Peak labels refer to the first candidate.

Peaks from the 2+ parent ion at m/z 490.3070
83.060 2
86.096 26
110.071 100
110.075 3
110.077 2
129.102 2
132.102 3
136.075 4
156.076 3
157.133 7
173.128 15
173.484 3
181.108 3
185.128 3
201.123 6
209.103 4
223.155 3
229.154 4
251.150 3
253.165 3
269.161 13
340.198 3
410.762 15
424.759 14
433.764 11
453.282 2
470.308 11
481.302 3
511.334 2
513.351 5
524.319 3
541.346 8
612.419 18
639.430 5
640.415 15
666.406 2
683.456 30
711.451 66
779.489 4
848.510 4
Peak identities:
132.102	y1
269.161	y2
340.198	y3
666.406	y6
779.489	y7
201.123	b2
470.308	b4
541.346	b5
640.415	b6
711.451	b7
848.510	b8
424.759	b8++
251.150	y2-H2O
453.282	b4-NH3
524.319	b5-NH3
173.128	a2
513.351	a5
612.419	a6
683.456	a7
481.302	precursor-H2O++
181.108	AH-CO internal
209.103	AH internal
86.096	Imm-L/I
110.071	Imm-H
Leading candidate: SLLRAVAHL
Match confidence: 0.99
Other candidates: -
Formula: C44H78N14O11
Calculated mass: 978.5974 Da
Precursor mass error: +2.0 ppm
Matched intensity: 83%
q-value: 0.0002
Protein match: Mitochondrial potassium channel ATP-binding subunit (ABCB8, Q9NUT2)
Position in protein: 58-66
Protein's organism: Homo sapiens

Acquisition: The analysed material came from Homo sapiens. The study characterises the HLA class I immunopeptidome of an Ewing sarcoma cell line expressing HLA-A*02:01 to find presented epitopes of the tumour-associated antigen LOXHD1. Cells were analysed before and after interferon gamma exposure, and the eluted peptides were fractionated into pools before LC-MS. Sample details: run type: fraction series; strain: SK-N-MC expressing HLA-A*02:01; material: cells; health: Ewing sarcoma; treatment: interferon gamma; dose: 100 IU/mL; time: 24 h; extract: HLA class I peptides (bb7.2 immunoprecipitation); fraction: 5. The experiment did not involve protease digestion of the sample. Run on Orbitrap Fusion, fragmented with HCD.